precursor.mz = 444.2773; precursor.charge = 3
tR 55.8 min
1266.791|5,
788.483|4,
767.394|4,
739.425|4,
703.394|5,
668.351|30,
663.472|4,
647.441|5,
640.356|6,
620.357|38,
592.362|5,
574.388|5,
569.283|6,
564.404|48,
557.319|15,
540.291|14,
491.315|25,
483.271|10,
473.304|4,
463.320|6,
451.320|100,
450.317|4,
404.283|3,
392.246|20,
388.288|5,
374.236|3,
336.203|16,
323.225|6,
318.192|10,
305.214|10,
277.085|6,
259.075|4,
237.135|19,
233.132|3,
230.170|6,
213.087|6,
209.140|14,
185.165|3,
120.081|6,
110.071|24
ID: HVVFGQVIK[+304.2071]
Posterior probability: 99%
PTMs: a TMTpro tag on K9
Intensity explained: 61%
Cleavages seen: 7 of 8
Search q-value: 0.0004
Precursor neutral mass: 1329.810 Da
Order taken from the database: H1-V2
Identified fragments:
- H immonium, 110.071
- F immonium, 120.081
- a2, 209.140
- b4-18^2+, 233.132
- b2, 237.135
- cleaved tag, 305.214
- b3-18, 318.192
- b3, 336.203
- y1, 451.320
- b4, 483.271
- b5, 540.291
- y2, 564.404
- a6, 640.356
- y3, 663.472
- b6, 668.351

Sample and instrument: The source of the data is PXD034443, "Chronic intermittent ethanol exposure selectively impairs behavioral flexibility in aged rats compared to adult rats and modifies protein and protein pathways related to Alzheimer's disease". Taxonomy: Rattus norvegicus. Sample details: material: hippocampus; time: young adult (8 weeks old at start); tmt mix: ethanol gavage and water gavage rats; fraction: 7. The enzyme used for digestion was trypsin. Instrument for these spectra: Q Exactive HF.